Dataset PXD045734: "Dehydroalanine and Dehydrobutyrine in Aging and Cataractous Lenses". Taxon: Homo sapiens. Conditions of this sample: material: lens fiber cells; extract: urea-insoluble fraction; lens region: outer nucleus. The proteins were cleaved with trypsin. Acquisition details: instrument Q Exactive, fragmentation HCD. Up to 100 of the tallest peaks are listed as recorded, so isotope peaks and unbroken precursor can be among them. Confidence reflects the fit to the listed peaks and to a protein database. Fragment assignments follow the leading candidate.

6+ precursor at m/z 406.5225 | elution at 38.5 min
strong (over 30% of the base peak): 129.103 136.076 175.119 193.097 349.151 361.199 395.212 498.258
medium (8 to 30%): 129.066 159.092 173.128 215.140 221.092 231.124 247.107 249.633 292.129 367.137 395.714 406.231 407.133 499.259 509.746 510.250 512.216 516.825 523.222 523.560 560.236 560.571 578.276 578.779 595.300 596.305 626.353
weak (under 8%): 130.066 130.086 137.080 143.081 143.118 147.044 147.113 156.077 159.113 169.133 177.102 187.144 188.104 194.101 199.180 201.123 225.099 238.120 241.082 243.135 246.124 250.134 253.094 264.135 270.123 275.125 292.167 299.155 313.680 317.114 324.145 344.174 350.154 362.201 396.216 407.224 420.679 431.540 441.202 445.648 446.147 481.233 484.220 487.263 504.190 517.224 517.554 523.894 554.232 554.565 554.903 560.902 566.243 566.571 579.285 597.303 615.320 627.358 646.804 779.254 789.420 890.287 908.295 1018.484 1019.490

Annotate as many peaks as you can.
175.119 y1 +R | 361.199 y2 +W | 498.258 y3 +H | 249.633 y3^2+ | 626.353 y4 +K | 313.680 y4^2+ | 789.420 y5 +Y | 395.212 y5^2+ | 481.233 y7^2+ +GD | 1018.484 y8 +G | 509.746 y8^2+ | 578.276 y9^2+ +H | 646.804 y10^2+ +H | 431.540 y10^3+ | 523.222 y12^3+ +C[Carbamidomethyl]D | 566.243 y13^3+ +E | 221.092 b2 +GY | 349.151 b3 +Q | 512.216 b4 +Y | 344.174 y2-NH3 | 193.097 a2 | 484.220 a4 | 215.140 int. LE-CO | 225.099 int. DH-CO | 243.135 int. LE | 253.094 int. DH | 264.135 int. YQ-CO | 275.125 int. HH | 292.129 int. YQ | 292.167 int. YK | 324.145 int. HW | 367.137 int. HGGD | 136.076 immonium Y | 159.092 immonium W | 137.080 immonium Y isotope | 194.101 a2 isotope | 250.134 y3^2+ isotope | 350.154 b3 isotope | 362.201 y2 isotope | 395.714 y5^2+ isotope | 396.216 y5^2+ 2nd isotope | 499.259 y3 isotope | 510.250 y8^2+ isotope | 523.560 y12^3+ isotope | 523.894 y12^3+ 2nd isotope | 578.779 y9^2+ isotope | 579.285 y9^2+ 2nd isotope | 627.358 y4 isotope | 1019.490 y8 isotope

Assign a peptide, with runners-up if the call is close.
GYQYILEC[Carbamidomethyl]DHHGGDYKHWR 0.99

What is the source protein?
Beta-crystallin A3 (CRYBA1, P05813), residues 178 to 196.

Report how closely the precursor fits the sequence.
The m/z should be 406.5191 in theory, so the error is +8.4 ppm.